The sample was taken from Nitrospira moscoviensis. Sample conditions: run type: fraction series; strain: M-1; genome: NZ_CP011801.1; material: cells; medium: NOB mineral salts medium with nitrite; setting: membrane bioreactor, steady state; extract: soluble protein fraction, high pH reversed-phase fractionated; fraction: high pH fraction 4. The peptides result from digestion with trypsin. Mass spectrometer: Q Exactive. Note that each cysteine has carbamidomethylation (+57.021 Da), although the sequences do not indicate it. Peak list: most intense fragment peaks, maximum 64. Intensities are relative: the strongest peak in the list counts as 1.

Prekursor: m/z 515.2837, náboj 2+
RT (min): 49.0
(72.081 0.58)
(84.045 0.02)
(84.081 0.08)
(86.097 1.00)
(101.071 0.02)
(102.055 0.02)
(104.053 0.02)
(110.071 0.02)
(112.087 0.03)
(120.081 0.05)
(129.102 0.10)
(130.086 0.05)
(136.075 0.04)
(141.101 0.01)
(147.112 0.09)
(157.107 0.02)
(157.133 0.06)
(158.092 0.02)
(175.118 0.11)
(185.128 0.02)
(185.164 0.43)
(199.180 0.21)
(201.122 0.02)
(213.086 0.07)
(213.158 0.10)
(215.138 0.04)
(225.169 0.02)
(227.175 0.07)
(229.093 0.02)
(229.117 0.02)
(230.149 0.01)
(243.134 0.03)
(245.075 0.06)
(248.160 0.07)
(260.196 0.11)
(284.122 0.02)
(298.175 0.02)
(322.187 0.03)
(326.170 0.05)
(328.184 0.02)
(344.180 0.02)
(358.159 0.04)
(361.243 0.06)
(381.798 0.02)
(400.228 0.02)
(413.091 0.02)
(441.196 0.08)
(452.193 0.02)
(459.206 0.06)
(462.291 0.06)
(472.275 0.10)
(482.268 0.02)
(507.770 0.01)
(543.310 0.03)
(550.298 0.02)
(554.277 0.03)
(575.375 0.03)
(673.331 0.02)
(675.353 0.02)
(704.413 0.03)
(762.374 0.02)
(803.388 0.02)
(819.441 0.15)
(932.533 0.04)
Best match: ILEMAPDIK (firm, 99%)
Monoisotopic mass: 1028.5576 Da
Precursor error: -4.6 ppm
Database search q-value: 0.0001
From protein: Ribonuclease (rnhC, A0A0K2G8L7)
Position in protein: 52-60
Taxon: Nitrospira moscoviensis
Fragment ions:
(72.081 0.58) ?
(84.045 0.02) imm E-H2O
(84.081 0.08) imm K-NH3
(86.097 1.00) imm L/I
(101.071 0.02) ?
(102.055 0.02) imm E
(104.053 0.02) imm M
(110.071 0.02) ?
(112.087 0.03) ?
(120.081 0.05) ?
(129.102 0.10) y1-H2O
(130.086 0.05) y1-NH3
(136.075 0.04) ?
(141.101 0.01) ?
(147.112 0.09) y1
(157.107 0.02) ?
(157.133 0.06) ?
(158.092 0.02) ?
(175.118 0.11) ?
(185.128 0.02) ?
(185.164 0.43) ?
(199.180 0.21) a2
(201.122 0.02) ?
(213.086 0.07) ?
(213.158 0.10) ?
(215.138 0.04) ?
(225.169 0.02) ?
(227.175 0.07) b2
(229.093 0.02) ?
(229.117 0.02) ?
(230.149 0.01) ?
(243.134 0.03) ?
(245.075 0.06) ?
(248.160 0.07) ?
(260.196 0.11) y2
(284.122 0.02) int APD
(298.175 0.02) ?
(322.187 0.03) ?
(326.170 0.05) int PDI
(328.184 0.02) ?
(344.180 0.02) ?
(358.159 0.04) ?
(361.243 0.06) ?
(381.798 0.02) ?
(400.228 0.02) ?
(413.091 0.02) ?
(441.196 0.08) ?
(452.193 0.02) ?
(459.206 0.06) ?
(462.291 0.06) ?
(472.275 0.10) y4
(482.268 0.02) ?
(507.770 0.01) ?
(543.310 0.03) y5
(550.298 0.02) ?
(554.277 0.03) ?
(575.375 0.03) ?
(673.331 0.02) ?
(675.353 0.02) ?
(704.413 0.03) ?
(762.374 0.02) ?
(803.388 0.02) y7
(819.441 0.15) ?
(932.533 0.04) ?